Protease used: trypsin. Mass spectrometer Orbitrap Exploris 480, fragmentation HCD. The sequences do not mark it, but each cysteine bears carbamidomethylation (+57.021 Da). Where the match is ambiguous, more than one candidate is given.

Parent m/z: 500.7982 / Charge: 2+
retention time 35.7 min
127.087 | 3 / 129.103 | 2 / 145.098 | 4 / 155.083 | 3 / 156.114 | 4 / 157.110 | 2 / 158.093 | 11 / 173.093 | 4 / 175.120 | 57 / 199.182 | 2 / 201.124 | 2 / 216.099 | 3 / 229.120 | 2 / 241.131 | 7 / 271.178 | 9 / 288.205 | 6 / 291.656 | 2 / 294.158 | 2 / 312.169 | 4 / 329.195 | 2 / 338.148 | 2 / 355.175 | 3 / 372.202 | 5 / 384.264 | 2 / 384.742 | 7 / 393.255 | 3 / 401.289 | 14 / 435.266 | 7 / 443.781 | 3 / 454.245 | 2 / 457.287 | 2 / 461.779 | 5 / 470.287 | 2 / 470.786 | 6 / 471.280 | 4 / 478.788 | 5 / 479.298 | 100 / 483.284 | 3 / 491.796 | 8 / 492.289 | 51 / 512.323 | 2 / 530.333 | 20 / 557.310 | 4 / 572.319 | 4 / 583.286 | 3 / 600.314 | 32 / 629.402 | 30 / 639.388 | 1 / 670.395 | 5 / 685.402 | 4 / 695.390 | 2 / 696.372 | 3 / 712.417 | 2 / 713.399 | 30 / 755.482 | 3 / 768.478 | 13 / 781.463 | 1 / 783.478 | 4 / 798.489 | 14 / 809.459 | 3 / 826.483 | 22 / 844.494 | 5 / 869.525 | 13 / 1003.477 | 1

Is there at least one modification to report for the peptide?
Yep: carbamylation on the N-terminus.

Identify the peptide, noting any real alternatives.
- [Carbamyl]-ATRVEILR (0.90)

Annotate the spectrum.
ion	m/z
y1	175.120
y2	288.205
y3	401.289
y4	530.333
y5	629.402
y6++	393.255
y7++	443.781
b2	216.099
b3	372.202
b5	600.314
b6	713.399
b7	826.483
y1-H2O	157.110
y1-NH3	158.093
y2-NH3	271.178
y3-NH3	384.264
y4-H2O	512.323
y6-NH3	768.478
y6-NH3++	384.742
y7-NH3	869.525
y7-NH3++	435.266
b3-NH3	355.175
b4-NH3	454.245
b5-NH3	583.286
b5-H2O++	291.656
b6-H2O	695.390
b6-NH3	696.372
b7-NH3	809.459
a5	572.319
a6	685.402
a7	798.489
precursor-H2O++	491.796
precursor-NH3++	492.289
int VE-CO	201.124
int VE	229.120

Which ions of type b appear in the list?
b2, b3, b5, b6 and b7.

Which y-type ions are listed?
y1, y2, y3, y4, y5, y6 and y7.

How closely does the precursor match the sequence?
Using the theoretical m/z of 500.7985, one obtains an error of -0.7 ppm.